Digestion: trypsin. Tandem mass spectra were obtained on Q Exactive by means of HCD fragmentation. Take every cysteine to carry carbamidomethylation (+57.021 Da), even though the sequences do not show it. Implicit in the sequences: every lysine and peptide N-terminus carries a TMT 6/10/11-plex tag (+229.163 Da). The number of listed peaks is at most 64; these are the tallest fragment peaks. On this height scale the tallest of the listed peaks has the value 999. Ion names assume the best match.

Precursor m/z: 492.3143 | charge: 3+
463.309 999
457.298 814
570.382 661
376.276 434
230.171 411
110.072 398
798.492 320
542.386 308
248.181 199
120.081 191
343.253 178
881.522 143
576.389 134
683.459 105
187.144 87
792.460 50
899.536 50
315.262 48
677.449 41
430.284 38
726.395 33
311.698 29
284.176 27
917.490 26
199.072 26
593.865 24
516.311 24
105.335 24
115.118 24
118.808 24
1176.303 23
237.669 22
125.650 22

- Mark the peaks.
  y1 +K = 376.276, y2 +S = 463.309, y3 +L = 576.389, y4 +T = 677.449, y5 +D = 792.460, b1 +L = 343.253, b2 +N = 457.298, b3 +I = 570.382, b4 +L = 683.459, b5 +D = 798.492, b6 +T = 899.536, b6-H2O = 881.522, a1 = 315.262, a3 = 542.386, cleaved tag = 230.171

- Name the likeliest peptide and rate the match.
  LNILDTLSK
Match confidence: high

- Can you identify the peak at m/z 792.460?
  The peak at m/z 792.460 belongs to y5, i.e. the last 5 residues (DTLSK), charge 1+.

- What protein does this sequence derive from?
  26S proteasome non-ATPase regulatory subunit 2 (PSMD2, Q13200), residues 704 to 712.

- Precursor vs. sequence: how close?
  The expected m/z is 492.3130, making the error +2.6 ppm.